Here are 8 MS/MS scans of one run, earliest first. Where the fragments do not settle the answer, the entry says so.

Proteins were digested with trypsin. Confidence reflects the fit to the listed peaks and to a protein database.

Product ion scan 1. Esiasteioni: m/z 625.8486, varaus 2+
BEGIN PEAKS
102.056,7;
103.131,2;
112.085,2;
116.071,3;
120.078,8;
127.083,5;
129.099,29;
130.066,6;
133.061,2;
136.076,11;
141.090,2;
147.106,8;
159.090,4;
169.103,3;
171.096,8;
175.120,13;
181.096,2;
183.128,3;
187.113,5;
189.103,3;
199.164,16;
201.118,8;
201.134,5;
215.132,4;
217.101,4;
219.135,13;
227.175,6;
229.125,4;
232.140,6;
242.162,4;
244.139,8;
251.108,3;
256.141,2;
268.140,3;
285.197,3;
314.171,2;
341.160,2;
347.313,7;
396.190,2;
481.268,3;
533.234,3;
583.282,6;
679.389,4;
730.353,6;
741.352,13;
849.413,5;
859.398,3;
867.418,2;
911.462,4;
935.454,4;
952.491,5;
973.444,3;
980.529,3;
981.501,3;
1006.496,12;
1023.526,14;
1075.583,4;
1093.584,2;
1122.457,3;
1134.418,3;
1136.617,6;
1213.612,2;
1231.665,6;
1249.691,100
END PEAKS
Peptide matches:
1. IIASYEELRR with an M+1 precursor (fair, 70%)
Peak assignments:
175.12  y(1) +R
952.49  y(7)
1023.53  y(8) +A
1136.62  y(9) +I
227.18  b(2) +II
1075.58  b(9)
935.45  y(7)-NH3
1006.50  y(8)-NH3
1249.69  p
102.06  imm. E
136.08  imm. Y

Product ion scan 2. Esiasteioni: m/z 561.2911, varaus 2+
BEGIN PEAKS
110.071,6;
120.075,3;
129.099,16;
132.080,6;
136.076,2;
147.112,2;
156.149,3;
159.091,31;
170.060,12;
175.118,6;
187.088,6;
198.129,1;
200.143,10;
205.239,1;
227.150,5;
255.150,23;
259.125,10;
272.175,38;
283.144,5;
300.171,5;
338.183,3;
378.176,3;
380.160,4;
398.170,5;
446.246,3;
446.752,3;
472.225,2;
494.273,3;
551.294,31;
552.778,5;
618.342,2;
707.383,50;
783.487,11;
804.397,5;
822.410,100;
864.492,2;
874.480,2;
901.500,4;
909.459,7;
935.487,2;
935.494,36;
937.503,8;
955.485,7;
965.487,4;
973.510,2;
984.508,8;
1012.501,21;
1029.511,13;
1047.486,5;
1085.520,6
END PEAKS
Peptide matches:
1. WLN(deam)GVGVGYR (firm, 99%)
PTMs: deamidation on N3
Peak assignments:
175.12  y(1) +R
338.18  y(2) +Y
494.27  y(4) +VG
551.29  y(5) +G
707.38  y(7) +GV
822.41  y(8) +N(deam)
935.49  y(9) +L
300.17  b(2) +WL
378.18  y(3)-NH3
398.17  b(3)-NH3
272.18  a(2)
552.78  p-NH3++
136.08  imm. Y
159.09  imm. W

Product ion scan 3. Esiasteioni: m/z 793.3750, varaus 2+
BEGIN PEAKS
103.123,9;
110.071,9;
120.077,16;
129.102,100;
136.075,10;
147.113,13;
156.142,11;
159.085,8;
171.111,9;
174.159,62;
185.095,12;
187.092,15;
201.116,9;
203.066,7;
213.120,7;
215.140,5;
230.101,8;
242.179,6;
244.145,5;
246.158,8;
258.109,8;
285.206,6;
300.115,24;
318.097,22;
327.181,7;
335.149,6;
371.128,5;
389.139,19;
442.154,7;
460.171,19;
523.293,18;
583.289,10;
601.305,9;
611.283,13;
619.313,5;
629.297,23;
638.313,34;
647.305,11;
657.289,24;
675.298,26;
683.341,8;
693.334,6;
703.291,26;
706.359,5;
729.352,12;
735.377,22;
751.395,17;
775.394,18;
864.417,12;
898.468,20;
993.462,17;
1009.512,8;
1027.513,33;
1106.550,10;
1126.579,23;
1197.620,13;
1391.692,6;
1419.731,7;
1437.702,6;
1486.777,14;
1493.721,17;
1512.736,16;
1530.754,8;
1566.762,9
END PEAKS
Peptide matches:
1. DSDAAVEFIN(deam)NYVK (good, 95%)
2. DSDAAVEFINN(deam)YVK (speculative, 5%)
The fragments leave the site open.
PTMs: deamidation on N10
Peak assignments (first sequence):
147.11  y(1) +K
523.29  y(4) +NYV
638.31  y(5) +N(deam)
751.40  y(6) +I
898.47  y(7) +F
1027.51  y(8) +E
1126.58  y(9) +V
1197.62  y(10) +A
203.07  b(2) +DS
318.10  b(3) +D
460.17  b(5) +AA
129.10  y(1)-H2O
1009.51  y(8)-H2O
683.34  y(12)-H2O++
442.15  b(5)-H2O
258.11  internal DAA
136.08  imm. Y

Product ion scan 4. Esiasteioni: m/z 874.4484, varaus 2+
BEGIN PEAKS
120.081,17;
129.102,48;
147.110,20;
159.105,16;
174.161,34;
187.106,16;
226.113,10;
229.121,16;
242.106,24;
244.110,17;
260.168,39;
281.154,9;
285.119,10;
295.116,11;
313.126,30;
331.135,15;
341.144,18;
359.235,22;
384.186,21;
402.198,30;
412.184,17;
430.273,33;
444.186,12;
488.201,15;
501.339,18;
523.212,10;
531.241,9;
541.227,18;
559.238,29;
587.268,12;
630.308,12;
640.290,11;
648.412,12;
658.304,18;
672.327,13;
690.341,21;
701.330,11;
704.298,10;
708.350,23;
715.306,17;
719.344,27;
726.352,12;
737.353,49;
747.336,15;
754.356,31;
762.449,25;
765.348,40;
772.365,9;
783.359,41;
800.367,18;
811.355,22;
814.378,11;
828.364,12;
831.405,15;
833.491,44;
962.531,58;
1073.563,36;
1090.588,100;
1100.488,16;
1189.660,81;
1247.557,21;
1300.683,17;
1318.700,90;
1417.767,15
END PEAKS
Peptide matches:
1. AN(deam)GSVEVQEANFAAVLK (firm, 98%)
PTMs: deamidation on N2
Peak assignments:
147.11  y(1) +K
501.34  y(5)
648.41  y(6) +F
762.45  y(7) +N
833.49  y(8) +A
962.53  y(9) +E
1090.59  y(10) +Q
1189.66  y(11) +V
1318.70  y(12) +E
1417.77  y(13) +V
559.24  b(6)
658.30  b(7) +V
1100.49  b(11)
1247.56  b(12) +F
129.10  y(1)-H2O
1073.56  y(10)-NH3
1300.68  y(12)-H2O
412.18  b(5)-H2O
541.23  b(6)-H2O
640.29  b(7)-H2O
531.24  a(6)
630.31  a(7)
187.11  internal SV
229.12  internal VE
120.08  imm. F

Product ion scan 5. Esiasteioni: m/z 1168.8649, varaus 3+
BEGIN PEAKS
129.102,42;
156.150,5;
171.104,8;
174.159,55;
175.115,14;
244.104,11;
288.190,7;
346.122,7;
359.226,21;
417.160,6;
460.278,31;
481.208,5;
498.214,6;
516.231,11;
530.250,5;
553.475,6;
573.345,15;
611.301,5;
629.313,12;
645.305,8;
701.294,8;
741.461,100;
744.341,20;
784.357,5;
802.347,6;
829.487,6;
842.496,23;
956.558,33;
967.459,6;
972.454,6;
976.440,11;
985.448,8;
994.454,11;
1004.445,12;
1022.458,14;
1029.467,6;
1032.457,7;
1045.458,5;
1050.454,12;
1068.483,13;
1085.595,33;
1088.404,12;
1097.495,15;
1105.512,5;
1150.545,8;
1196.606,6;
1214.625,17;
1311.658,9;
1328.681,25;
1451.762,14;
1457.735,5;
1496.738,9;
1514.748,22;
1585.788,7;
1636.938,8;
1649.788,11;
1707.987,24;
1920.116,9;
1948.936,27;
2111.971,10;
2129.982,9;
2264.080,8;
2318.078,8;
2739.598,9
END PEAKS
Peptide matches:
1. VASEEIDVEDELTNEDEAGENEENTPALTALR with an M+2 precursor (tentative, 40%)
2. VASEEIDVEDELTNEDEAGENEENTPALTAIR with an M+2 precursor (tentative, 40%)
3. VASEEIDVEDELTN(deam)EDEAGENEENTPALTALR with an M+1 precursor (speculative, 10%)
Peak assignments (first sequence):
741.46  y(7)
956.56  y(9) +NT
1085.60  y(10) +E
1214.63  y(11) +E
1328.68  y(12) +N
1457.74  y(13) +E
1514.75  y(14) +G
1585.79  y(15) +A
516.23  b(5)
629.31  b(6) +I
744.34  b(7) +D
972.45  b(9) +VE
1311.66  y(12)-NH3
1496.74  y(14)-H2O
498.21  b(5)-H2O
611.30  b(6)-H2O
346.12  internal SEE
417.16  internal ASEE

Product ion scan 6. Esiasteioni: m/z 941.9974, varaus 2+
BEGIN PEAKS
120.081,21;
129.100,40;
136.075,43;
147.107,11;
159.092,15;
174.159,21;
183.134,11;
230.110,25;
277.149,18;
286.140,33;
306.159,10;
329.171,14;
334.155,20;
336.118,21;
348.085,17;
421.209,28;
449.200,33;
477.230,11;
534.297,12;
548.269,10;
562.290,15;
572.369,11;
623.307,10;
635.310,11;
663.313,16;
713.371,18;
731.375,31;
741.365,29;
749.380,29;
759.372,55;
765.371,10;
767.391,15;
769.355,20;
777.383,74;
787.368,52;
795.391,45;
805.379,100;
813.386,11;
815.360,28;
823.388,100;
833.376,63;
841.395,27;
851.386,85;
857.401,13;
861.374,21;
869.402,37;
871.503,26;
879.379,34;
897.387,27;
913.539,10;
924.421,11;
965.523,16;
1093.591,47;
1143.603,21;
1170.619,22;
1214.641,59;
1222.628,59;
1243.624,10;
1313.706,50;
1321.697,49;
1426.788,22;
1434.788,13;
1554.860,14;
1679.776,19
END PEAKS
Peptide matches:
1. IGDYLVEGATYEAAVALK (good, 90%)
PTMs: none | Termini: one end was not made by the enzyme
Peak assignments:
572.37  y(6)
965.52  y(9) +TYE
1093.59  y(11) +GA
1222.63  y(12) +E
1321.70  y(13) +V
1434.79  y(14) +L
286.14  b(3) +IGD
449.20  b(4) +Y
562.29  b(5) +L
421.21  a(4)
136.08  imm. Y

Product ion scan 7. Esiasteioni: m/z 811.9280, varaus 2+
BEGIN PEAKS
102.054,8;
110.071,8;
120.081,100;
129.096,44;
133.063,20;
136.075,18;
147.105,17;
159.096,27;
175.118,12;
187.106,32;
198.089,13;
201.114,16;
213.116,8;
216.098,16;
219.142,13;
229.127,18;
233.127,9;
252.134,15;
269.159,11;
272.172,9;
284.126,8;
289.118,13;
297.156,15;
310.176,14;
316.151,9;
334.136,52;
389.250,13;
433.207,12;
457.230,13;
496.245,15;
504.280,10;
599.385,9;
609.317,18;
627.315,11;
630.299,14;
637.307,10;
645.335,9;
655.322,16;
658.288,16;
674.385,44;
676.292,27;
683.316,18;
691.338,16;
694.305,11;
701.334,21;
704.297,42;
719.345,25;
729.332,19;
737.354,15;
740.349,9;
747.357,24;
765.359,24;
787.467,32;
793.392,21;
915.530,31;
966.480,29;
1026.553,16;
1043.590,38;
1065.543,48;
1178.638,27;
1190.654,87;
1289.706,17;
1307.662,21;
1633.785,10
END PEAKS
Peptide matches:
1. DAFVFQQLGIN(deam)TIR (firm, 99%)
PTMs: deamidation on N11
Peak assignments:
175.12  y(1) +R
389.25  y(3) +TI
504.28  y(4) +N(deam)
674.39  y(6) +GI
787.47  y(7) +L
915.53  y(8) +Q
1043.59  y(9) +Q
1190.65  y(10) +F
1289.71  y(11) +V
334.14  b(3) +DAF
433.21  b(4) +V
1026.55  y(9)-NH3
120.08  imm. F

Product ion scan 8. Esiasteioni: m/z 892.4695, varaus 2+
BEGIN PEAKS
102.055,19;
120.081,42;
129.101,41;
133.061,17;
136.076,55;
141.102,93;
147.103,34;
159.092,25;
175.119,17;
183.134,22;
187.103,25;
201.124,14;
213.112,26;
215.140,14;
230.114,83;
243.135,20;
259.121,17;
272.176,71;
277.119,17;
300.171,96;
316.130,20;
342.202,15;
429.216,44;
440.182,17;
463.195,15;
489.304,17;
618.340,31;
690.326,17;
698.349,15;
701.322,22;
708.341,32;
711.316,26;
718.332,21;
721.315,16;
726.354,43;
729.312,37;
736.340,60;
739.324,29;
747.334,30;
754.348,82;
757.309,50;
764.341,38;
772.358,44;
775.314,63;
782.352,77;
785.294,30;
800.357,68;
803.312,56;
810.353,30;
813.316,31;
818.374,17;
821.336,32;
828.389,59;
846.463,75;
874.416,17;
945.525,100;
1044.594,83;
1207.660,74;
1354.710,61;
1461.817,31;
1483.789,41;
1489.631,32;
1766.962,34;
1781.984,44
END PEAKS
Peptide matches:
1. LWEFYVVDIEQTLK with an M+1 precursor (firm, 99%)
PTMs: none
Peak assignments:
489.30  y(4)
618.34  y(5) +E
846.46  y(7) +DI
945.53  y(8) +V
1044.59  y(9) +V
1207.66  y(10) +Y
1354.71  y(11) +F
1483.79  y(12) +E
300.17  b(2) +LW
429.22  b(3) +E
272.18  a(2)
440.18  internal EFY
102.06  imm. E
120.08  imm. F
136.08  imm. Y
159.09  imm. W